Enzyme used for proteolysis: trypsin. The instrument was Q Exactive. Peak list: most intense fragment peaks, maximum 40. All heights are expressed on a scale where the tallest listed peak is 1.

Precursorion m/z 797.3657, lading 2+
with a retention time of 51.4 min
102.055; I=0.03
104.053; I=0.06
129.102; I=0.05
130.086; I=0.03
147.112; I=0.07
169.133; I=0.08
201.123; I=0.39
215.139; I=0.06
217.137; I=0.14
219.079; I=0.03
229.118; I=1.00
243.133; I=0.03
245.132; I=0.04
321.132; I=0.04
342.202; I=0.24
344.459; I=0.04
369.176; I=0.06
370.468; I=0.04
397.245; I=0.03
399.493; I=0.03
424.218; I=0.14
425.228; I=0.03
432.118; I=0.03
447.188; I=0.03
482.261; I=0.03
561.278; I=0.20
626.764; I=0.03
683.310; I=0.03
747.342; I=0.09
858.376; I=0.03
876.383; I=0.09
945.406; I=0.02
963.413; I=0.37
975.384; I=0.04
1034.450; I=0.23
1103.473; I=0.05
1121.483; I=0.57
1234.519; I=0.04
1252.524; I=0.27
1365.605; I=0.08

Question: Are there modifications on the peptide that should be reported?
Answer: No modification to report.

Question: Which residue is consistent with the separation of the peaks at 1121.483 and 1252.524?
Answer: Between the peaks lies a gap of 131.041, matching methionine (M), for which the residue mass is 131.040.

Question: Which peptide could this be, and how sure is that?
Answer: VEIMSASEGEHGGYK (confidence 99%)

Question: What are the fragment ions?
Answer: immonium E 102.055, immonium M 104.053, y1-H2O 129.102, y1-NH3 130.086, y1 147.112, a2 201.123, int(EI-CO) 215.139, int(IM-CO) 217.137, int(MS) 219.079, b2 229.118, int(EI) 243.133, int(IM) 245.132, b3 342.202, y4 424.218, y5 561.278, y12++ 626.764, y13++ 683.310, y7 747.342, y8-H2O 858.376, y8 876.383, y9-H2O 945.406, y9 963.413, y10 1034.450, y11-H2O 1103.473, y11 1121.483, y12-H2O 1234.519, y12 1252.524, y13 1365.605

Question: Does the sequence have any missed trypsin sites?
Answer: No, none.

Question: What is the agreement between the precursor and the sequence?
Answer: Calculation gives m/z 797.3643, hence an error of +1.7 ppm.

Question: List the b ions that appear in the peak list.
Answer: b2 and b3.

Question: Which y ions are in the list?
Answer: y1, y4, y5, y7, y8, y9, y10, y11, y12 and y13.